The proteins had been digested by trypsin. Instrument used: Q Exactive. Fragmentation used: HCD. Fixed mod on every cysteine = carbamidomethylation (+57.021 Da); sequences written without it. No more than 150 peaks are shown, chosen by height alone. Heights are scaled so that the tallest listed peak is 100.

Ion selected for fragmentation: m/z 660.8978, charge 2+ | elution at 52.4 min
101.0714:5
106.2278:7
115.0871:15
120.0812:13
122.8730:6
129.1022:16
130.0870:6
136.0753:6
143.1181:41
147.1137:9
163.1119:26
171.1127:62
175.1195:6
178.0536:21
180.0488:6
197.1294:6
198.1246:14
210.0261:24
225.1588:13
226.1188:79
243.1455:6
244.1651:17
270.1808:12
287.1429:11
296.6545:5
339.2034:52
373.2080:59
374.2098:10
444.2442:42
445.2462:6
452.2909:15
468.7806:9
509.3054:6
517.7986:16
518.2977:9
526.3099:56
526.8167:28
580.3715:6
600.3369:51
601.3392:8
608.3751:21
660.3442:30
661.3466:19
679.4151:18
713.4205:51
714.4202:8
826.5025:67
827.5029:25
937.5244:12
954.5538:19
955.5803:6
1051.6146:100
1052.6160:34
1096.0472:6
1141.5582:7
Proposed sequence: GLVPQLIGVAPEK
Posterior probability: 0.99
Elemental formula: C61H105N15O17
Error: -0.2 ppm
Explained intensity: 75%
Bonds covered: 9 of 12
Order taken from the database: G1-L2, G8-V9, P11-E12
Annotated peaks: [(1051.6146, "y10"), (226.1188, "internal PQ"), (826.5025, "y8"), (171.1127, "b2"), (373.2080, "y3"), (526.3099, "y10^2"), (339.2034, "internal PQL"), (600.3369, "y6"), (713.4205, "y7"), (444.2442, "y4"), (143.1181, "a2"), (1052.6160, "y10+i"), (526.8167, "y10^2+i"), (827.5029, "y8+i"), (608.3751, "b6"), (954.5538, "y9"), (129.1022, "y1-H2O"), (517.7986, "y10-NH3^2"), (198.1246, "internal PQ-CO"), (270.1808, "b3"), (374.2098, "y3+i"), (147.1137, "y1"), (518.2977, "y10-NH3^2+i"), (468.7806, "y9-H2O^2"), (714.4202, "y7+i"), (601.3392, "y6+i"), (509.3054, "internal PQLIG"), (130.0870, "y1-NH3"), (445.2462, "y4+i"), (197.1294, "internal VP"), (101.0714, "imm Q")]